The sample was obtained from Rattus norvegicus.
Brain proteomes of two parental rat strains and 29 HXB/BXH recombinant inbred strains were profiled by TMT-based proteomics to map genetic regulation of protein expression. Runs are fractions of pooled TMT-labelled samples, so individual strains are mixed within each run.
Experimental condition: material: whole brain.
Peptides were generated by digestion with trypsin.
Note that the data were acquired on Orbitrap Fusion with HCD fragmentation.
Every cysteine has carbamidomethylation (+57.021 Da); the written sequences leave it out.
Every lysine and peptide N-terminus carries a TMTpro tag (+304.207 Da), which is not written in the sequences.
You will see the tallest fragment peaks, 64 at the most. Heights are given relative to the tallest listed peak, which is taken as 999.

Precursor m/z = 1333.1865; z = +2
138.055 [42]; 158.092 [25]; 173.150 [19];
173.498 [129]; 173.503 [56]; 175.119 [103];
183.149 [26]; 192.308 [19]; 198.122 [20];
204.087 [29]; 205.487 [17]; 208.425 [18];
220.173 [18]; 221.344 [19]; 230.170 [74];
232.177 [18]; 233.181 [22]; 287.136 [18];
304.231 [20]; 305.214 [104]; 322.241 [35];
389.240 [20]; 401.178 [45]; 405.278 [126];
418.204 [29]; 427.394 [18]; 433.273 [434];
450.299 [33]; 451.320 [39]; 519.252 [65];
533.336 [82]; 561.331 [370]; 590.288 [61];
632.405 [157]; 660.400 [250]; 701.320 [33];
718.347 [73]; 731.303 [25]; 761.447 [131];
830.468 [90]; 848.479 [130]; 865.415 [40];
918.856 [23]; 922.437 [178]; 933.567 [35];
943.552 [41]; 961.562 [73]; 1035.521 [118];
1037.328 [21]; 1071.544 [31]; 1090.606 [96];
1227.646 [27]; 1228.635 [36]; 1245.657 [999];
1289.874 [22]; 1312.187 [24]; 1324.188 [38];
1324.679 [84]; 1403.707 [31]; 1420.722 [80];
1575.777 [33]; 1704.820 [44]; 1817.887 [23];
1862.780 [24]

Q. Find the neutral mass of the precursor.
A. Computed: 2664.358 Da. Method: (m/z − 1.00728) × 2.

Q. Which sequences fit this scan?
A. QQVTSLETNDPILGFQATNER
Match probability: 99%

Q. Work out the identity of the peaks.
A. 158.09: y1-17; 175.12: y1; 287.14: y2-17; 305.21: whole tag; 401.18: y3-17; 405.28: a1; 418.20: y3; 433.27: b1; 519.25: y4; 533.34: a2; 561.33: b2; 590.29: y5; 632.41: a3; 660.40: b3; 701.32: y6-17; 718.35: y6; 761.45: b4; 830.47: b5-18; 848.48: b5; 865.42: y7; 922.44: y8; 933.57: a6; 943.55: b6-18; 961.56: b6; 1035.52: y9; 1090.61: b7; 1227.65: y11-18; 1228.64: y11-17; 1245.66: y11; 1324.19: precursor-18(2+); 1324.68: precursor-17(2+); 1403.71: b10-17; 1420.72: b10; 1575.78: y14; 1704.82: y15; 1817.89: y16

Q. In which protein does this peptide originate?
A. NudC domain-containing protein 1 (Nudcd1, A0A9K3Y8F7), residues 542 to 562.

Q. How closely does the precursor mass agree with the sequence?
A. That is an error of -3.6 ppm, since the calculated m/z is 1333.1913.

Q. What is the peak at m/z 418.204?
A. m/z 418.204 is labelled y3, which refers to the last 3 residues (NER), charge 1+.